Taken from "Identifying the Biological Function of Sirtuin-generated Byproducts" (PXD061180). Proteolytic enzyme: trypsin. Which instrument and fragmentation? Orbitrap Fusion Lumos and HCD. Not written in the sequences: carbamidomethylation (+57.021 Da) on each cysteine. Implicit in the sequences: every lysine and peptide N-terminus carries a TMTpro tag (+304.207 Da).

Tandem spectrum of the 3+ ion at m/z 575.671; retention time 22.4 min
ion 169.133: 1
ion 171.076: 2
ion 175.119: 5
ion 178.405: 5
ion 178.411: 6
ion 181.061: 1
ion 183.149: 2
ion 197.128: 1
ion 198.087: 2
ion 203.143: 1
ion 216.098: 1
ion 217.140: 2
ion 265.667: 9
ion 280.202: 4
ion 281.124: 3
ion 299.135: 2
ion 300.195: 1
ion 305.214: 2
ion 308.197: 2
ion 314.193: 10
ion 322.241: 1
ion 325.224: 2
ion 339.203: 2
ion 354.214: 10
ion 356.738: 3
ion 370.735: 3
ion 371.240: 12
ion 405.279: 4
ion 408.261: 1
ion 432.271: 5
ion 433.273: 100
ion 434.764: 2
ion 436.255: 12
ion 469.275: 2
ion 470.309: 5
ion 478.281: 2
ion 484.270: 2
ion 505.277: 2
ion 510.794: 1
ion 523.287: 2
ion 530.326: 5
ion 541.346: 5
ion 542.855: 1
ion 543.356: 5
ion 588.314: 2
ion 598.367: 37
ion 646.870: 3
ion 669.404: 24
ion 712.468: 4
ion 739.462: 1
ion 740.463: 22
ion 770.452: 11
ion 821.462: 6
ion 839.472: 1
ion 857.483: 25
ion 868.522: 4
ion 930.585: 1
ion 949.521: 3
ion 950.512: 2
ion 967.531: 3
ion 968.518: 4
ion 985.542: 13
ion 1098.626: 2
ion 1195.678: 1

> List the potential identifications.
QPPIQSTAGAVPVR
Match confidence: very strong, 99%

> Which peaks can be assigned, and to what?
VP-CO internal = 169.133, y1+ = 175.119, VP internal = 197.128, QS-H2O internal = 198.087, QS internal = 216.098, intact tag = 305.214, PPI internal = 308.197, PIQ internal = 339.203, y3-NH3+ = 354.214, y3+ = 371.240, a1+ = 405.279, b1+ = 433.273, PPIQ internal = 436.255, y4+ = 470.309, y10-H2O++ = 484.270, PPIQS internal = 523.287, b2+ = 530.326, y5+ = 541.346, y6+ = 598.367, y13++ = 646.870, y7+ = 669.404, a4+ = 712.468, b4+ = 740.463, y8+ = 770.452, y9-H2O+ = 839.472, y9+ = 857.483, b5+ = 868.522, y10-H2O+ = 967.531, y10-NH3+ = 968.518, y10+ = 985.542, y11+ = 1098.626, y12+ = 1195.678

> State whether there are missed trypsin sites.
None present.

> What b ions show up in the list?
b1, b2, b4 and b5.